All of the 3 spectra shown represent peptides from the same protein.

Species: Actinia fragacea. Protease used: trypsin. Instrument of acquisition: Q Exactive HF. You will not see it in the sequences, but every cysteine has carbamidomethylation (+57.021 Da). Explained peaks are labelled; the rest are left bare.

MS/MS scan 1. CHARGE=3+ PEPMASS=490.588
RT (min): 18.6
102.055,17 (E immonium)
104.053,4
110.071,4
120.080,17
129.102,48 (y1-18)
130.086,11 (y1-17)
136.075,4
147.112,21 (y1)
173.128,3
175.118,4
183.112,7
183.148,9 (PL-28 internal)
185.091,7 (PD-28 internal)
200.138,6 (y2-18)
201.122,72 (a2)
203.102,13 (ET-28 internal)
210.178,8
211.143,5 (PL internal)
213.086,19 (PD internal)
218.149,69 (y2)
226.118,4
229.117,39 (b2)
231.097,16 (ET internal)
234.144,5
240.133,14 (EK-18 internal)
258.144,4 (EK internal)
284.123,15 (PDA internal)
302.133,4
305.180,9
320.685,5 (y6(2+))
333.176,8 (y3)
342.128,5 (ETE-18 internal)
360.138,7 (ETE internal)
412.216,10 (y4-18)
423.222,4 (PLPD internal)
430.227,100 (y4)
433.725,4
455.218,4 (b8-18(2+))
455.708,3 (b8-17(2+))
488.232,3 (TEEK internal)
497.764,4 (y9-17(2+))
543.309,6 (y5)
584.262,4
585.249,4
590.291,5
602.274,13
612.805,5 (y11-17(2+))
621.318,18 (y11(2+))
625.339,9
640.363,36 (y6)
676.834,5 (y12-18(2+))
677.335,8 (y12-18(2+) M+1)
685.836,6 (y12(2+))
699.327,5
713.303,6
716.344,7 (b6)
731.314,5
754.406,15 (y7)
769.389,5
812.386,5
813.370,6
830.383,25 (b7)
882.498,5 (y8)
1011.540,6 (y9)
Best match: VETEEKNPLPDAK
Probability: 99%
Also possible: none

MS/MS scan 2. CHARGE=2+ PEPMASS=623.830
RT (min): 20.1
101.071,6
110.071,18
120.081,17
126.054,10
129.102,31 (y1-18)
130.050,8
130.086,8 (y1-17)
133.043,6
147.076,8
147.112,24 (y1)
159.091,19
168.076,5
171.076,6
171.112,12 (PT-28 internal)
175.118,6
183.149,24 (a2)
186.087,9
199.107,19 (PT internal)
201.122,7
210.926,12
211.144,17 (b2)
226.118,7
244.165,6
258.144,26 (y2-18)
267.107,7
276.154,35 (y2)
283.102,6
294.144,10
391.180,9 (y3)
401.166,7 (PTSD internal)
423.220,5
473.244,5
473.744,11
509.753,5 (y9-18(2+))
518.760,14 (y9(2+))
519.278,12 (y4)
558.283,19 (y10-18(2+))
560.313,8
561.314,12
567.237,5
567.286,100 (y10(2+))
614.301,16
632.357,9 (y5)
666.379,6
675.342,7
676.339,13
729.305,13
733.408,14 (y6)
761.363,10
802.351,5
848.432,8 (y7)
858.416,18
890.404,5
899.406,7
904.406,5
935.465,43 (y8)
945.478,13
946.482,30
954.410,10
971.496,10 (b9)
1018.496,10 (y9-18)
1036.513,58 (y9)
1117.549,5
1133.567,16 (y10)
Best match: LPTSDTIKDEK
Probability: 99%
Also possible: none

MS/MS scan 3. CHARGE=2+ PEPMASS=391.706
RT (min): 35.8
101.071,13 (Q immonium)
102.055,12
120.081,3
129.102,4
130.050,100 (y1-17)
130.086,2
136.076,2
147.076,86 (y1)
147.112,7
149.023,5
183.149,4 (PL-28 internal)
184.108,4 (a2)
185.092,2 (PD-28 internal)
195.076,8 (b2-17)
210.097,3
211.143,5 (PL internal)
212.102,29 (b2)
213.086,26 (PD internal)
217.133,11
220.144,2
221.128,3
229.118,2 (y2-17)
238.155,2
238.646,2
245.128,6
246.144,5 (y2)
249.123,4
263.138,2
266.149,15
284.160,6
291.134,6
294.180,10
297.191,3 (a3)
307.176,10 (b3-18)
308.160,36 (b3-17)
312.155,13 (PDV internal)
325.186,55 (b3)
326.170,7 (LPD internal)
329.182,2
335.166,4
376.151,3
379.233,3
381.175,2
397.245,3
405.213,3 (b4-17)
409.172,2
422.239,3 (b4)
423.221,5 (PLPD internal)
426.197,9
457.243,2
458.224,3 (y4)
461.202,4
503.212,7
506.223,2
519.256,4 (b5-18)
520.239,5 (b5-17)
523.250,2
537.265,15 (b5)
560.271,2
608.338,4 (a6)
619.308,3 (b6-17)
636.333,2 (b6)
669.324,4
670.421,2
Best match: NPLPDVQ
Probability: 95%
Also possible: none

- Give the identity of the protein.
  Microtubule-associated protein futsch-like (LOC116298974, A0A6P8ICI1, Actinia tenebrosa).

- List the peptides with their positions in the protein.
  LPTSDTIKDEK (70-80), NPLPDVQ (105-111), VETEEKNPLPDAK (327-339).

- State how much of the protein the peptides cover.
  The covered part amounts to 31 of 348 residues (9%).